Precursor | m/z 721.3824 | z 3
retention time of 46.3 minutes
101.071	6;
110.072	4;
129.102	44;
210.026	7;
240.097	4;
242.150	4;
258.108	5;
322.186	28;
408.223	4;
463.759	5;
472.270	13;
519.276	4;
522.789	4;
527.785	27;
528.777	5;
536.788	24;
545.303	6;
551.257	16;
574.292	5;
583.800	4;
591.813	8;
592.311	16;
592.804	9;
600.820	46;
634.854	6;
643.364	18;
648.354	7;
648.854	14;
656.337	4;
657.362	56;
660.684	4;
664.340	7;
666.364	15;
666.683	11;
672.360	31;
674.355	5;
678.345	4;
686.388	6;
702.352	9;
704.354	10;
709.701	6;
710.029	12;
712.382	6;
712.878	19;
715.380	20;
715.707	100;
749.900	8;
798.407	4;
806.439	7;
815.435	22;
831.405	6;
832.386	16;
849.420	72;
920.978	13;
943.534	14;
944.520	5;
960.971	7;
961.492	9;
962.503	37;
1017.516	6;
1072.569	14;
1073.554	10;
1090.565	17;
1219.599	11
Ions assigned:
ion	m/z
imm(Q)	101.071
EQ-H2O internal	240.097
QL internal	242.150
EQ internal	258.108
y2	322.186
b7(2+)	408.223
b8-NH3(2+)	463.759
b8(2+)	472.270
b9-H2O(2+)	527.785
b9(2+)	536.788
y4	551.257
b10-H2O(2+)	591.813
b10-NH3(2+)	592.311
b10(2+)	600.820
b11-H2O(2+)	648.354
b11-NH3(2+)	648.854
b11(2+)	657.362
y5	664.340
y11(2+)	674.355
b6	686.388
b12-H2O(2+)	712.382
b12-NH3(2+)	712.878
precursor-H2O(3+)	715.380
precursor-NH3(3+)	715.707
b13(2+)	749.900
b7-NH3	798.407
b14(2+)	806.439
b7	815.435
y7-H2O	831.405
y7-NH3	832.386
y7	849.420
b16(2+)	920.978
b8	943.534
y16(2+)	960.971
y8	962.503
y17(2+)	1017.516
b9	1072.569
y9	1090.565
y10	1219.599
Ranked matches: {"KLSRSNEKEQLQGLNDRF": "99%"}
Mods: none | Elemental formula: C91H152N30O31 | Calculated mass: 2161.1240 Da | Precursor error: +0.6 ppm | Backbone bonds with an ion: 11 of 17 | Source protein: Neurofilament medium polypeptide (NEFM, P07197) | Organism: Homo sapiens | Neutral mass: 2161.125 Da

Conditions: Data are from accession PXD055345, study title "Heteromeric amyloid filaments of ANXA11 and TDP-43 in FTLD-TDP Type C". Taxonomy: Homo sapiens. Sample conditions: material: prefrontal cortex, sarkosyl-insoluble filament extract; clinical group: FTLD-TDP type C; extract: sarkosyl-insoluble, chymotrypsin digest; fraction: 4. Digestion protease: chymotrypsin. Recorded with HCD fragmentation (instrument: Q Exactive Plus).